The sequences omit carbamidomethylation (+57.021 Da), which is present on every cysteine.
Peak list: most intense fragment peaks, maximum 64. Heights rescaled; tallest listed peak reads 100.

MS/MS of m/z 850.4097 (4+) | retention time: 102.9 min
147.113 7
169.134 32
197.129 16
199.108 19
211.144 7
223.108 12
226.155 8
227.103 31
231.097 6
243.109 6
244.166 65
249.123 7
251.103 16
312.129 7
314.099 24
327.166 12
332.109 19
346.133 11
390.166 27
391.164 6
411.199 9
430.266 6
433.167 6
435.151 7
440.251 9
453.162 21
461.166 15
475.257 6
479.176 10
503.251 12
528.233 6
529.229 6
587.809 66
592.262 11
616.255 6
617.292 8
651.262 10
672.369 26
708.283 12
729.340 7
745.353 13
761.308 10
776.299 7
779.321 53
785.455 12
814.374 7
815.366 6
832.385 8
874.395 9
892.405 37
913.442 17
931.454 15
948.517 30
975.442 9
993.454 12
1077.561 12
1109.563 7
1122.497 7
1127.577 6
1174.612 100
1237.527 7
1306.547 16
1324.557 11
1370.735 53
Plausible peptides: {"YSSDPTGALTEDSIDDTFLPVPEYINQSVPK": 0.99}
Modifications: none
Source protein: Epidermal growth factor receptor (EGFR, P00533)
Stretches of unproven order: Y1-S2, S3-D4, P5-T6, I14-L19, P20-V21, N26-Q27, S28-V29
Ions assigned: 1174.61 y10+; 587.81 y10++; 244.17 y2+; 779.32 b8+; 1370.74 y12+; 892.41 b9+; 169.13 internal PV-CO; 227.10 internal PE; 948.52 y8+; 390.17 internal PEY; 672.37 y6+; 314.10 internal EDS-H2O; 453.16 b4+; 332.11 internal EDS; 199.11 internal PT; 197.13 internal PV; 251.10 b2+; 1306.55 b13-H2O+; 745.35 internal PEYINQ; 223.11 a2+; 785.46 y7+; 503.25 internal PEYI; 1077.56 y9+; 993.45 b10+; 327.17 internal PTGA; 708.28 b7+; 1324.56 b13+; 479.18 internal DDTF; 761.31 b8-H2O+; 651.26 b6+; 975.44 b10-H2O+; 440.25 internal PTGAL; 874.40 b9-H2O+; 226.16 y2-H2O+; 617.29 internal PEYIN; 1122.50 b11+; 1237.53 b12+; 435.15 b4-H2O+; 211.14 internal LP; 147.11 y1+; 249.12 internal TF; 243.11 internal NQ; 430.27 y4+; 231.10 internal TE

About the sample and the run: In terms of species, the sample is from Homo sapiens. Recorded for this sample: material: cells; genotype: wild type EGFR; extract: EGFR immunoprecipitate; method: AP-MS, Q Exactive. The digest was prepared with trypsin. Acquired with HCD fragmentation.